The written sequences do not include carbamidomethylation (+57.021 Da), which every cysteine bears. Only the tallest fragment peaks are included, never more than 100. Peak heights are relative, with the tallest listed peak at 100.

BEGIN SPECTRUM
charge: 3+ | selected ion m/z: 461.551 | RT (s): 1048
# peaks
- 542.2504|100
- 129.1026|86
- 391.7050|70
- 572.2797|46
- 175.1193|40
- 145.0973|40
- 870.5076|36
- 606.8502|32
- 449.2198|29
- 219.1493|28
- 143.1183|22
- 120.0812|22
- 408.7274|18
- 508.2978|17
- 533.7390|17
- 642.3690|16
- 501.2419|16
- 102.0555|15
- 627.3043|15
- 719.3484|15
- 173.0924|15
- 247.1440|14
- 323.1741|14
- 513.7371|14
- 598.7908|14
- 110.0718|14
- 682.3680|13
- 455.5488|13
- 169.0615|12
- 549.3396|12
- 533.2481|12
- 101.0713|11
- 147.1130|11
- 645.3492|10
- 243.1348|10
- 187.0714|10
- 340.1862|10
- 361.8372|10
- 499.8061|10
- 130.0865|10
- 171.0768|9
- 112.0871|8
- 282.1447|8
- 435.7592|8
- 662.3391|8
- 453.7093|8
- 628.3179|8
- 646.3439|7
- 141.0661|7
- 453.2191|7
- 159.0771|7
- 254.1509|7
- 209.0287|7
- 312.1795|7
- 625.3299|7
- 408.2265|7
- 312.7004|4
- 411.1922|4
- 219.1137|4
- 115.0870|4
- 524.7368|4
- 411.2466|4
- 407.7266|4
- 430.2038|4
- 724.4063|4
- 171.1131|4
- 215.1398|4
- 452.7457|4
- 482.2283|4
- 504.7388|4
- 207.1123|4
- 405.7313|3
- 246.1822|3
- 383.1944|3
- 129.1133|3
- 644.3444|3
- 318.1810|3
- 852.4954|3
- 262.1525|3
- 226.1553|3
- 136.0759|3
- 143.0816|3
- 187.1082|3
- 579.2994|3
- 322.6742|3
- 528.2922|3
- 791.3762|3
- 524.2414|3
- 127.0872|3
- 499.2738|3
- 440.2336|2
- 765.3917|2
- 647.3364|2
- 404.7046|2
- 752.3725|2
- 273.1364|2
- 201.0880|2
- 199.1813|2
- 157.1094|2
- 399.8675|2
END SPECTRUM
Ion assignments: y1 +R 175.1193 | y5 645.3492 | y5++ 323.1741 | y6++ +H 391.7050 | y7++ +D 449.2198 | y8++ +E 513.7371 | y9++ +G 542.2504 | y9+++ 361.8372 | y10++ +L 598.7908 | y11++ +G 627.3043 | b2 +EG 187.0714 | y1-H2O 157.1094 | y5-NH3 628.3179 | y6-NH3++ 383.1944 | y8-H2O++ 504.7388 | y9-H2O++ 533.2481 | y9-NH3++ 533.7390 | b2-H2O 169.0615 | b3-H2O 282.1447 | a1 102.0555 | a2 159.0771 | p-H2O+++ 455.5488 | imm(H) 110.0718 | imm(R-NH3) 112.0871 | imm(R) 129.1133
Candidates: {"EGLGEDHANRER": 0.50, "EGIGEDHANRER": 0.50}

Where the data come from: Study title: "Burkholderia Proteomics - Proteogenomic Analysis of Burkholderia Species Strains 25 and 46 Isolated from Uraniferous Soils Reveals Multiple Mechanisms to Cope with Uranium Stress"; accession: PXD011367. Organism: Burkholderia sp. H5.7(2011). Experimental condition: strain: SRS-46; genome: SAMN08567954; material: cells; treatment: untreated (no uranium); dose: 0 µM uranium; time: 1 day; medium: 4 M medium with 0.04% yeast extract. Proteins were digested with trypsin. Recorded on Q Exactive.